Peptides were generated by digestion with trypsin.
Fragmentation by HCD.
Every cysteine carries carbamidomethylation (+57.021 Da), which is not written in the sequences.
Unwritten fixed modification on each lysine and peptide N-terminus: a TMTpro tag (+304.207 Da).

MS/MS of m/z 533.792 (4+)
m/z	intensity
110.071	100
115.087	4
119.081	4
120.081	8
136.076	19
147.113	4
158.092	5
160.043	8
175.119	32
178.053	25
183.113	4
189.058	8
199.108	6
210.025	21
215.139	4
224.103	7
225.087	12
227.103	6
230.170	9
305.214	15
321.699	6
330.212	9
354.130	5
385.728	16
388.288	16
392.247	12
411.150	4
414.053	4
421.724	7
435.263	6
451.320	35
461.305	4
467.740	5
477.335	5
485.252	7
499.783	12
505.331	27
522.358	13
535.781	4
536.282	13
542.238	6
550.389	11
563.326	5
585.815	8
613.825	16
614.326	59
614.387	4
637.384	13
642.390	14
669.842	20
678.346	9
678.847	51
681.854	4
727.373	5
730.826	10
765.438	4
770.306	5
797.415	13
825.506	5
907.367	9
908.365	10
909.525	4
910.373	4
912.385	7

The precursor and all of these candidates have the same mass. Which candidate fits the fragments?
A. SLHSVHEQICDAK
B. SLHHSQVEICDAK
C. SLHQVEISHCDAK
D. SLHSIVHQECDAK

C, sequence SLHQVEISHCDAK.

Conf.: 0.99
Assigned peaks: y1 (451.320); y2 (522.358); y3 (637.384); y4 (797.415); y5++ (467.740); y9++ (681.854); b1 (392.247); b2 (505.331); b3 (642.390); b3++ (321.699); b4++ (385.728); b5++ (435.263); b6++ (499.783); a2 (477.335); imm. H (110.071); tag ion (305.214)